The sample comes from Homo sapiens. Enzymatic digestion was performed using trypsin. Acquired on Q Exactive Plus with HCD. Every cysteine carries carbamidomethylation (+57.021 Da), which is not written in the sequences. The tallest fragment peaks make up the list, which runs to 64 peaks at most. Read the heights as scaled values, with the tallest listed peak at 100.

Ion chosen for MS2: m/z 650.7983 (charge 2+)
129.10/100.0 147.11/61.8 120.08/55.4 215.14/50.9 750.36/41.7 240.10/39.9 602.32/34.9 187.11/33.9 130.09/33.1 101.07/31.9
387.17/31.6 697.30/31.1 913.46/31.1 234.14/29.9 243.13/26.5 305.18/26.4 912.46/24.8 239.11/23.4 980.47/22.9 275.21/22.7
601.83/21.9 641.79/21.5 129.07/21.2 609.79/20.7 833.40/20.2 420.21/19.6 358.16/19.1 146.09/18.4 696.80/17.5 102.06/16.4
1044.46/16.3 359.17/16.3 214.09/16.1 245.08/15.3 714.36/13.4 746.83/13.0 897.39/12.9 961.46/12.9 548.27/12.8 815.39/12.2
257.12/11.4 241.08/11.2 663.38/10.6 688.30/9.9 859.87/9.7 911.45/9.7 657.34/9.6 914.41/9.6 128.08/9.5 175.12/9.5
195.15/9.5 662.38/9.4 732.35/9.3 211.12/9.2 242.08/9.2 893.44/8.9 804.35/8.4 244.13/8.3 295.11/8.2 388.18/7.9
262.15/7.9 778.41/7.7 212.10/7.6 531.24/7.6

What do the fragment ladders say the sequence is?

The neutral mass calculated from the precursor m/z 650.7983 and charge 2+ is 1299.582 Da.

Here is the y series, read from the C-terminus and starting from water plus a proton (19.018):
y1 147.11: +128.09 = K
y2 234.14: +87.03 = S
y3 305.18: +71.04 = A
y4 420.21: +115.03 = D
y5 548.27: +128.06 = Q
y7 750.36: +202.09 = a mass that would fit A + M, or T + T
y8 897.39: +147.03 = M(+15.99)
y9 1044.46: +147.07 = F
Last y ion to whole peptide (MH+): 256.13 = a gap consistent with Q + Q

These steps get as far as [256.13]FM[Oxidation][202.09]QDASK, leaving the gaps open.

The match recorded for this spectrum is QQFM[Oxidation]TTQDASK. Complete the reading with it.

256.13 = QQ (calculated 256.117)
202.09 = TT (calculated 202.095)
Its calculated mass is 1299.577 Da, and the precursor gives 1299.582.

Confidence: 99%
Peak labels: a1 = 101.07, immonium F = 120.08, y1-H2O = 129.10, y1-NH3 = 130.09, y1 = 147.11, y2 = 234.14, b2-H2O = 239.11, b2-NH3 = 240.10, b2 = 257.12, y3 = 305.18, b3-NH3 = 387.17, y4 = 420.21, y5-NH3 = 531.24, y5 = 548.27, prec-H2O²⁺ = 641.79, y7-H2O = 732.35, y7 = 750.36, y8-CH4SO = 833.40, y8 = 897.39, y9-CH4SO = 980.47, y9 = 1044.46